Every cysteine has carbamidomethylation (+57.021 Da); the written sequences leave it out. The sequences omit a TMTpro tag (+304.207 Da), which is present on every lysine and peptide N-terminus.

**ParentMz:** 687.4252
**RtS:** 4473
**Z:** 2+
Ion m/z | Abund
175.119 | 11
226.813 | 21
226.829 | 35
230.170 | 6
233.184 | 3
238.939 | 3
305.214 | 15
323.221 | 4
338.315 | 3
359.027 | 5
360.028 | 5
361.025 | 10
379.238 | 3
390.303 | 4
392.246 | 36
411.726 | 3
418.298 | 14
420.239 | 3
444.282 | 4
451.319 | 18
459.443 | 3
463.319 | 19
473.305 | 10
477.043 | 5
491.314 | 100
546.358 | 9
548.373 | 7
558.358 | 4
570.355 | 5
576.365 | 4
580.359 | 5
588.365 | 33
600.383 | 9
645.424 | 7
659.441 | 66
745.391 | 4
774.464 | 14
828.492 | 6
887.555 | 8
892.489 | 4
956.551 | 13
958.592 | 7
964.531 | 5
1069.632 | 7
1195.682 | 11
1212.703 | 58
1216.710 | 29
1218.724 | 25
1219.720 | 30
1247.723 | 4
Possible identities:
* LQVELAQLR | almost certain
Formula: C55[13C]7H109N15[15N]2O17 | Error: -0.3 ppm | Explained intensity: 16% | Bond coverage: 7 of 8 | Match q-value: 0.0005 | Precursor neutral mass: 1372.836 Da
What each peak is:
m/z 305.21: whole tag
m/z 418.30: b1
m/z 774.46: b4
m/z 956.55: y8
m/z 175.12: y1
m/z 546.36: b2
m/z 600.38: y5
m/z 887.56: b5
m/z 958.59: b6
m/z 645.42: b3
m/z 828.49: y7
m/z 390.30: a1

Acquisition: Digest: trypsin. Source instrument: Orbitrap Fusion Lumos.